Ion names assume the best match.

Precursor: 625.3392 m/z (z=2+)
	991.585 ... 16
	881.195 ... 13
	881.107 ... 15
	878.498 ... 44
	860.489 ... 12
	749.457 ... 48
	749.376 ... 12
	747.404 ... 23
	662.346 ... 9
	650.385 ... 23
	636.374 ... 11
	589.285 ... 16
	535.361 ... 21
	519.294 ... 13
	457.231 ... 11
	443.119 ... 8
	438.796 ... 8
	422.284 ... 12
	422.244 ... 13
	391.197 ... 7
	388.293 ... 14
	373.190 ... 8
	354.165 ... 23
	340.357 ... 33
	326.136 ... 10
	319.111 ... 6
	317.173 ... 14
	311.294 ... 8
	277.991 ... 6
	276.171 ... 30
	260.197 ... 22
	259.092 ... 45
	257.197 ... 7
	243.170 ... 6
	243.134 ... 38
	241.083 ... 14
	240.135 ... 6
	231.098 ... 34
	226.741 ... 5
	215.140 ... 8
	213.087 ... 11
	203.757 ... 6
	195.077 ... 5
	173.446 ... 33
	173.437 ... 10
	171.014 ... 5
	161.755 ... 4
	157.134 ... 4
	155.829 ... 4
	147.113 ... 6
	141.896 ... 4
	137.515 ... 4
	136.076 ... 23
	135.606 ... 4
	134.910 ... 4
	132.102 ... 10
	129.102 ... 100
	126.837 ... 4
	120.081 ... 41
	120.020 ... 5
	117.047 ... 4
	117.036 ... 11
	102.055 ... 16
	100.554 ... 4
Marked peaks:
| m/z | ion |
|---|---|
| 102.055 | a1 |
| 120.081 | Imm-F |
| 132.102 | y1 |
| 231.098 | a2 |
| 241.083 | b2-18 |
| 243.170 | y2-17 |
| 259.092 | b2 |
| 260.197 | y2 |
| 354.165 | b3-18 |
| 388.293 | y3 |
| 391.197 | internal DFK |
| 457.231 | internal LEVD |
| 519.294 | internal DFKK |
| 535.361 | y4 |
| 650.385 | y5 |
| 749.457 | y6 |
| 860.489 | y7-18 |
| 878.498 | y7 |
| 991.585 | y8 |
Suggested sequence: EELEVDFKKL 0.99
Modifications: none; Precursor mass error: +2.9 ppm; Share of listed intensity explained: 42%; Cleavages seen: 8 of 9; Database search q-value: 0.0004; Source protein: Ubiquitin thioesterase ZRANB1 (ZRANB1, Q9UGI0); Taxon: Homo sapiens; Measured neutral mass: 1248.664 Da; Order not shown by the fragments: none

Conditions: The sample originates from Homo sapiens. Note that the peptides were measured with no protease digestion. The measurements were made on Orbitrap Fusion.